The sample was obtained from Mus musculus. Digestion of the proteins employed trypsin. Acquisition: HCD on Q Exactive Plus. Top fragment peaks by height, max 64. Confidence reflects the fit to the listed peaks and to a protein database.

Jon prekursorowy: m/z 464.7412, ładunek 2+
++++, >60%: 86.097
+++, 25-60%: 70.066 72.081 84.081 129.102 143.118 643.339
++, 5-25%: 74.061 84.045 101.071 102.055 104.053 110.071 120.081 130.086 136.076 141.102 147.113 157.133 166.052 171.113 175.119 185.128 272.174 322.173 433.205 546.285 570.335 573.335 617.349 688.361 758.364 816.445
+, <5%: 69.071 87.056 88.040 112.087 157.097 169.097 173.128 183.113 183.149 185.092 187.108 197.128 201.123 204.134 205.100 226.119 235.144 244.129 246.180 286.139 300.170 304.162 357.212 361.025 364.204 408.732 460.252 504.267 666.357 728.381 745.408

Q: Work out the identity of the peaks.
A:
m/z 175.119: y1
m/z 304.162: y2
m/z 433.205: y3
m/z 546.285: y4
m/z 643.339: y5
m/z 322.173: y5^2
m/z 758.364: y6
m/z 171.113: b2
m/z 286.139: b3
m/z 143.118: a2
m/z 70.066: imm P
m/z 72.081: imm V
m/z 84.045: imm E-H2O
m/z 86.097: imm L/I
m/z 88.040: imm D
m/z 102.055: imm E
m/z 112.087: imm R-NH3

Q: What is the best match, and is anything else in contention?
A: AVDPLEER
P(correct): 99%
Looks chimeric with: IAQLEEVK/2 at m/z 465.27, with y1 147.113, b2 185.128, y2 246.180, y4 504.267, y5 617.349, y6 745.408, y7 816.445